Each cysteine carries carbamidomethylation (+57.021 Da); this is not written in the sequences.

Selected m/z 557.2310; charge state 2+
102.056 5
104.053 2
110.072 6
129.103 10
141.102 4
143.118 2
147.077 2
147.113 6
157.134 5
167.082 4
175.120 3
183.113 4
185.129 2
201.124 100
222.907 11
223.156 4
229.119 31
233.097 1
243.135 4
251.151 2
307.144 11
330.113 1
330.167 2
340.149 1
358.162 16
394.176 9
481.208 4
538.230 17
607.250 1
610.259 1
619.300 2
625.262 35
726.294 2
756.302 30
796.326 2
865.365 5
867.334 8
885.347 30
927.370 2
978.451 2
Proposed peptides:
- DLEMSGSSCK	firm
Molecular formula: C42H72N12O19S2
Monoisotopic mass: 1112.4478 Da
Precursor error: -0.3 ppm
Matched intensity: 82%
Bonds covered: 8 of 9
Protein match: Dual E2 ubiquitin-conjugating enzyme/E3 ubiquitin-protein ligase BIRC6 (BIRC6, Q9NR09)
Taxon: Homo sapiens
Measured neutral mass: 1112.447 Da
Annotation: y1 147.11 | y2 307.14 | y3 394.18 | y4 481.21 | y5 538.23 | y6 625.26 | y7 756.30 | y8 885.35 | b2 229.12 | b3 358.16 | y1-H2O 129.10 | y6-H2O 607.25 | y8-H2O 867.33 | b3-H2O 340.15 | a2 201.12 | a3 330.17 | internal-LE 243.14 | imm(E) 102.06 | imm(M) 104.05

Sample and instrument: Species: Homo sapiens. Ions fragmented via HCD.